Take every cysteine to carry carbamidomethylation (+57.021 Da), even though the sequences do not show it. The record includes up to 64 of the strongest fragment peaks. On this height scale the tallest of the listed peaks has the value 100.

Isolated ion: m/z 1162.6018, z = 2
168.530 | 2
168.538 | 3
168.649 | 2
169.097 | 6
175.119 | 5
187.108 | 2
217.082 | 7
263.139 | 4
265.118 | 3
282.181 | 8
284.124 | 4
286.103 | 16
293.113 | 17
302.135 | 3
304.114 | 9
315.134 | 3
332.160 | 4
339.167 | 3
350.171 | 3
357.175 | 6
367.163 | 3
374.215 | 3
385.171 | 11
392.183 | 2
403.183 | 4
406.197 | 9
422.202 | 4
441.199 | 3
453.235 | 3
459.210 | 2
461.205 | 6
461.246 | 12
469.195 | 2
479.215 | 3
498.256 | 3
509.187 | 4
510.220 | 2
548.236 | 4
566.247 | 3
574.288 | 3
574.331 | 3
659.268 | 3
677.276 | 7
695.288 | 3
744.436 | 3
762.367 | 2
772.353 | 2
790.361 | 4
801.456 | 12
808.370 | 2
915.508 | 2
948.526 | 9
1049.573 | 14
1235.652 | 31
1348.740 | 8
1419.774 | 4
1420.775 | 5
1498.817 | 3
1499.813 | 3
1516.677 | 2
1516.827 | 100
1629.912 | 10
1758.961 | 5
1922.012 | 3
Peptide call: TDSVYELPAIWTFGGLISAQR
Est. probability: 99%
Other possibilities: none close
Elemental formula: C107H162N26O32
Monoisotopic mass: 2323.1848 Da
Precursor error: +1.8 ppm
Matched intensity: 85%
Bonds covered: 17 of 20
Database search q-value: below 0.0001
Organism: Aliivibrio salmonicida
Precursor neutral mass: 2323.189 Da
Residues the ladder does not order: T1-D2, G15-L16, A19-Q20
Fragment matches:
internal PA 169.10
y1 175.12
internal SV 187.11
b2 217.08
internal VY 263.14
internal YE-CO 265.12
internal LPA 282.18
internal DSV-H2O 284.12
b3-H2O 286.10
internal YE 293.11
internal DSV 302.14
b3 304.11
internal SVY-H2O 332.16
internal SVY 350.17
y3 374.22
b4-H2O 385.17
internal VYE 392.18
b4 403.18
internal YEL 406.20
y4 461.25
internal SVYE 479.22
b5-H2O 548.24
b5 566.25
y5 574.33
b6-H2O 677.28
b6 695.29
y7 744.44
b7-H2O 790.36
y8 801.46
b7 808.37
y9 948.53
y10 1049.57
y11 1235.65
y12 1348.74
y13 1419.77
y13 iso1 1420.78
y14-H2O 1498.82
y14-NH3 1499.81
y14 1516.83
y15 1629.91
y16 1758.96
y17 1922.01

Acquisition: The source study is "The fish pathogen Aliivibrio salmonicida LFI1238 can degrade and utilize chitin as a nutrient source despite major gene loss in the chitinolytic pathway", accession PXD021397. The sample was prepared from Aliivibrio salmonicida LFI1238. Conditions of this sample: strain: LFI1238; medium: minimal medium with 1% beta-chitin as sole carbon source; time: mid-exponential phase. Proteins were digested with trypsin. MS2 spectra: HCD, acquired on Q Exactive.